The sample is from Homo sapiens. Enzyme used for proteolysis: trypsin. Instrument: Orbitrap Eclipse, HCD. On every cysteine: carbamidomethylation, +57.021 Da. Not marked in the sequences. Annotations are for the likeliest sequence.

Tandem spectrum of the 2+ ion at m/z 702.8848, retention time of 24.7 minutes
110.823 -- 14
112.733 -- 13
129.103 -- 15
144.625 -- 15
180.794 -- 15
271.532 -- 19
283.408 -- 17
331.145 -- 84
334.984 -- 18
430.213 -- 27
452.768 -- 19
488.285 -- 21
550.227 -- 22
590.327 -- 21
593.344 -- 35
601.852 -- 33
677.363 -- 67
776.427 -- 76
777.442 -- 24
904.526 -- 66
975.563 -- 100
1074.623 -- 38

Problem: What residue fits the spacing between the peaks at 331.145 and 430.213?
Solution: The step is 99.068; valine (V) has residue mass 99.068 and matches it.

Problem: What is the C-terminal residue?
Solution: R (arginine).

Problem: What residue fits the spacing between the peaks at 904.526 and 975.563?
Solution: The separation is 71.037, consistent with alanine (A) at residue mass 71.037.

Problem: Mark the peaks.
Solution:
m/z 590.327: y6
m/z 677.363: y7
m/z 776.427: y8
m/z 904.526: y9
m/z 452.768: y9 2+
m/z 975.563: y10
m/z 488.285: y10 2+
m/z 1074.623: y11
m/z 601.852: y12 2+
m/z 331.145: b3
m/z 430.213: b4
m/z 593.344: y12-NH3 2+

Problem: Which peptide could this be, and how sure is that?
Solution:
  AMQVAKVSTASVGR (secure)

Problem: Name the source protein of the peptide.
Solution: Ribosome biogenesis regulatory protein homolog (RRS1, Q15050), residues 221 to 234.

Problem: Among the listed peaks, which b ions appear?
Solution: b3 and b4.

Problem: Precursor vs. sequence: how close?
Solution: Error in ppm: -0.3 (calculated m/z 702.8850).